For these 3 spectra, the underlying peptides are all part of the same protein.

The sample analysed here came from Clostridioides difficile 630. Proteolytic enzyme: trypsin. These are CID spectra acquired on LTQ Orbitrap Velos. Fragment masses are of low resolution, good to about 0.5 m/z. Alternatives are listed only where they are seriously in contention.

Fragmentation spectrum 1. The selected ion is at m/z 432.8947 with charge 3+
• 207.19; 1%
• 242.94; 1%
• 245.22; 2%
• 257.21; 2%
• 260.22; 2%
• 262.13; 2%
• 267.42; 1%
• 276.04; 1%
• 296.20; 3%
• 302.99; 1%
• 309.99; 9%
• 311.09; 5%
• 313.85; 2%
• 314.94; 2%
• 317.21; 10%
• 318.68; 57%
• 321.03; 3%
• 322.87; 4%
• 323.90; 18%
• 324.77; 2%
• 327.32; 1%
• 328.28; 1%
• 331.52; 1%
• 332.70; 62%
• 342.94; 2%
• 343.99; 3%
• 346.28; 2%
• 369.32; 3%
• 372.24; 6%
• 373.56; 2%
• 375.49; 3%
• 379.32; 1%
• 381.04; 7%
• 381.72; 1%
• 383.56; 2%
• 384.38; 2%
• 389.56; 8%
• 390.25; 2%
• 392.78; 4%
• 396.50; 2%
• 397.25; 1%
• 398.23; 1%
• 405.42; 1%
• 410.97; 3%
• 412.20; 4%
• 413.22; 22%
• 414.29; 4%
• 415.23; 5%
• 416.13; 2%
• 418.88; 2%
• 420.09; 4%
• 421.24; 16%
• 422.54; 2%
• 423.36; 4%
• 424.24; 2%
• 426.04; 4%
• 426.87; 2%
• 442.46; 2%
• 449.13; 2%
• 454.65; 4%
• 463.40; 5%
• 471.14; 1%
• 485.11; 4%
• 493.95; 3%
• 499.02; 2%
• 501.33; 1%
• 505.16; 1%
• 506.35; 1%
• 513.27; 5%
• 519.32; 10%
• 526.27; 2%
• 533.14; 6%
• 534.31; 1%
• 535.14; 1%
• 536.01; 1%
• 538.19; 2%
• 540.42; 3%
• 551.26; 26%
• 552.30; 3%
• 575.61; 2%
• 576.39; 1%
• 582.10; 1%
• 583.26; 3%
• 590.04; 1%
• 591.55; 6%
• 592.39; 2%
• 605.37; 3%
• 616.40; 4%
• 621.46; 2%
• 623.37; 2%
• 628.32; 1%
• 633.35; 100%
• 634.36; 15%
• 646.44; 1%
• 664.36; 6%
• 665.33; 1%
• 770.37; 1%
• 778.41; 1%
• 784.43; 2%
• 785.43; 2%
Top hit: EHGNLLNFPGAK
Estimated probability: 99%
Explained peaks:
- y6, 633.35
- b6++, 332.70
- b5, 551.26
- b6-H2O++, 323.90
- b4-NH3 or y8-H2O++, 421.24
- y6 isotope, 634.36
- y6++, 317.21
- y5, 519.32
- y4, 372.24
- b6, 664.36
- b5 isotope, 552.30
- b6 isotope, 665.33

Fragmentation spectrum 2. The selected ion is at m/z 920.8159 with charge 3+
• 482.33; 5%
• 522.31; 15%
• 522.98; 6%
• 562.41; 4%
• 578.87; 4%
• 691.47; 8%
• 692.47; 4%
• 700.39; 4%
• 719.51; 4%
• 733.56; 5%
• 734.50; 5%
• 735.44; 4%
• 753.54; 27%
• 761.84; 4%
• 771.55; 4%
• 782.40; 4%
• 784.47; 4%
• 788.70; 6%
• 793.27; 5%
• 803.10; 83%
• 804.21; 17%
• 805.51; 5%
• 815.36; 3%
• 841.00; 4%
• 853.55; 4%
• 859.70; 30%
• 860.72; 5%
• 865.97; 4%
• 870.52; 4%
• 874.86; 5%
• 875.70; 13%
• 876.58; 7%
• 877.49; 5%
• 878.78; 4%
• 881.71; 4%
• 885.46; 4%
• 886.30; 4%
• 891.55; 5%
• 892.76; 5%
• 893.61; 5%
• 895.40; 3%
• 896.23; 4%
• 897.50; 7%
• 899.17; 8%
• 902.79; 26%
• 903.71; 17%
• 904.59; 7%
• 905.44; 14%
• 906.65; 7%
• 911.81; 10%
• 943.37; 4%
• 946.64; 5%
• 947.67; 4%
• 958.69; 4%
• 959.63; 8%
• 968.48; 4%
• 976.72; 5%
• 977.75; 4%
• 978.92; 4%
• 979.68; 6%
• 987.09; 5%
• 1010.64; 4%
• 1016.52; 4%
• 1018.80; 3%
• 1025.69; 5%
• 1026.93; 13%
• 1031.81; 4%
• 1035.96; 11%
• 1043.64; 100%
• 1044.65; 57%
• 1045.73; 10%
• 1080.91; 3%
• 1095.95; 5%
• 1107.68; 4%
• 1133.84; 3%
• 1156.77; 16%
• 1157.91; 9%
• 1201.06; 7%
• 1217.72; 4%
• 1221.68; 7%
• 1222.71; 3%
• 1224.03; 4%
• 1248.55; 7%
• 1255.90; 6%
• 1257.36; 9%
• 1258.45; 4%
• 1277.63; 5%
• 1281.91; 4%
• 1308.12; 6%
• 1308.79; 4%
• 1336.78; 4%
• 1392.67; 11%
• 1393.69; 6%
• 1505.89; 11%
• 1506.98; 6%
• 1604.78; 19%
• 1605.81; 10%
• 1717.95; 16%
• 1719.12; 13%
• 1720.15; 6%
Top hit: ISLEEFWASDVDIVIPAALENSITK
Estimated probability: 99%
Explained peaks:
- y10, 1043.64
- b14++, 803.10
- y10 isotope, 1044.65
- b15++, 859.70
- b13++, 753.54
- b14, 1604.78
- b15, 1717.95
- y11, 1156.77
- y10++, 522.31
- b7, 905.44
- b19-H2O++, 1026.93
- b15 isotope, 1719.12
- y8, 875.70
- b13, 1505.89
- b12, 1392.67
- b19++, 1035.96
- b14 isotope, 1605.81
- y11 isotope, 1157.91
- b23++, 1257.36
- b16-H2O++, 899.17
- y6, 691.47
- y8 isotope, 876.58
- b13 isotope, 1506.98
- b12 isotope, 1393.69
- y12, 1255.90
- b11, 1277.63
- y9, 946.64
- b6, 719.51
- y6 isotope, 692.47
- y5, 562.41

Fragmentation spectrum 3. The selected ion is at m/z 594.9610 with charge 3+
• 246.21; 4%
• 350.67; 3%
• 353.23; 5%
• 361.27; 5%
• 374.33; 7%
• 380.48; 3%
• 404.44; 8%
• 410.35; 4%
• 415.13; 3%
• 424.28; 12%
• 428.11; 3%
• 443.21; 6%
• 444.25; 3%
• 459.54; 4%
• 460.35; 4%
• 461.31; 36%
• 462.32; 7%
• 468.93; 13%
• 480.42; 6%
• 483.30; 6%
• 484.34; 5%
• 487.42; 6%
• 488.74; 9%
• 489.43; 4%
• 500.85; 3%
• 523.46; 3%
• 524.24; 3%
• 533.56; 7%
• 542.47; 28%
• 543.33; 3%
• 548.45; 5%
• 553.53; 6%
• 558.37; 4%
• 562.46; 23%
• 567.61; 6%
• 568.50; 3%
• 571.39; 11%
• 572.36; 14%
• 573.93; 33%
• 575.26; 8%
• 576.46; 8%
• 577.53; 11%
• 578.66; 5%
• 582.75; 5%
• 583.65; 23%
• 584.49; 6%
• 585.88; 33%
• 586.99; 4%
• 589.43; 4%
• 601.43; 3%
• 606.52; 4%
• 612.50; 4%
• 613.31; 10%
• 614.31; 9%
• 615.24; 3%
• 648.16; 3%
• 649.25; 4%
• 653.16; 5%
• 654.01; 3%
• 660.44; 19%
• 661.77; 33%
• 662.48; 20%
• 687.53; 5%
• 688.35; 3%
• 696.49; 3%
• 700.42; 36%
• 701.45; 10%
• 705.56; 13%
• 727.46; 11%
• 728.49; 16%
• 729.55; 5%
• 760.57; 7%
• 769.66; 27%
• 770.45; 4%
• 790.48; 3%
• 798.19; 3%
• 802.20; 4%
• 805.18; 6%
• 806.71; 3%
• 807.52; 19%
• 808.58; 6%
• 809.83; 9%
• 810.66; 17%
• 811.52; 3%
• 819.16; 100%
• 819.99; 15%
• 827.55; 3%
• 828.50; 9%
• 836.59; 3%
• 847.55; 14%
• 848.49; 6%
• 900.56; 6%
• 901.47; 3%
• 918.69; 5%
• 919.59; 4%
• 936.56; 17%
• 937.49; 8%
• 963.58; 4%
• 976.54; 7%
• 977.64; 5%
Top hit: SGKDVNVFEM[Oxidation]AQSQVK
Estimated probability: 99%
Explained peaks:
- b15++, 819.16
- y4, 461.31
- b7, 700.42
- b12++, 661.77
- y9++, 542.47
- b14++, 769.66
- b10++, 562.46
- y6, 660.44
- y7, 807.52
- y8, 936.56
- y5-NH3, 572.36
- b8, 847.55
- b13++, 705.56
- y8++, 468.93
- b8++, 424.28
- y5-H2O, 571.39
- b7 isotope, 701.45
- b9++, 488.74
- y8 isotope, 937.49
- y3, 374.33
- y4 isotope, 462.32
- b9, 976.54
- y7 isotope, 808.58
- b5, 487.42
- b9 isotope, 977.64
- y5, 589.43
- y2, 246.21
- b6, 601.43

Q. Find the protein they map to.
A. NAD-specific glutamate dehydrogenase (gluD, P27346).

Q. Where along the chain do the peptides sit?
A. SGKDVNVFEMAQSQVK (2-17), EHGNLLNFPGAK (270-281), ISLEEFWASDVDIVIPAALENSITK (283-307).

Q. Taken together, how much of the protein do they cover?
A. 13%, that is 53 of 421 residues.